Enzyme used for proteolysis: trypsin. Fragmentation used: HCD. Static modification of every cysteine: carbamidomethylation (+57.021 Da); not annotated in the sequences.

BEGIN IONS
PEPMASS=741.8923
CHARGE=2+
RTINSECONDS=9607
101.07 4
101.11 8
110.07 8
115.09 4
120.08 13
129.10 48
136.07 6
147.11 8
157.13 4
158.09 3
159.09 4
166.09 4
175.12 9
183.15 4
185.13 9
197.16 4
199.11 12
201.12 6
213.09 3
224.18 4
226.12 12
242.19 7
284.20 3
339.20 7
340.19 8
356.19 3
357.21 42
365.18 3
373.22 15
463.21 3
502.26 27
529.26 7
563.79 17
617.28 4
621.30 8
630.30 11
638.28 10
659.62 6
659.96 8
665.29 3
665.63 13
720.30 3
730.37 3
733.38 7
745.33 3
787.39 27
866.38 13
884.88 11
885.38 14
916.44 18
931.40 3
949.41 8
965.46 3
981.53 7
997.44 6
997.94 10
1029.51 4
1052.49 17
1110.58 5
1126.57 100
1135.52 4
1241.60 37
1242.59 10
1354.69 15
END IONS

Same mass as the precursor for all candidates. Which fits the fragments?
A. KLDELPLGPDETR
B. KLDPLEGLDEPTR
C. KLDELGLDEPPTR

B: KLDPLEGLDEPTR. Matched fragment ions of the b and y series: 10 for A, 17 for B and 10 for C.

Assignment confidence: 0.99
Marked peaks: {"y1": 175.12, "y3": 373.22, "y4": 502.26, "y5": 617.28, "y6": 730.37, "y7": 787.39, "y8": 916.44, "y9": 1029.51, "y10": 1126.57, "y10++": 563.79, "y11": 1241.60, "y11++": 621.30, "y12": 1354.69, "b2": 242.19, "b3": 357.21, "b9": 981.53, "b10": 1110.58, "y1-NH3": 158.09, "y3-NH3": 356.19, "b2-H2O": 224.18, "b3-H2O": 339.20, "b3-NH3": 340.19, "a1": 101.11, "prec-NH3++": 733.38, "PT internal": 199.11, "DP internal": 213.09}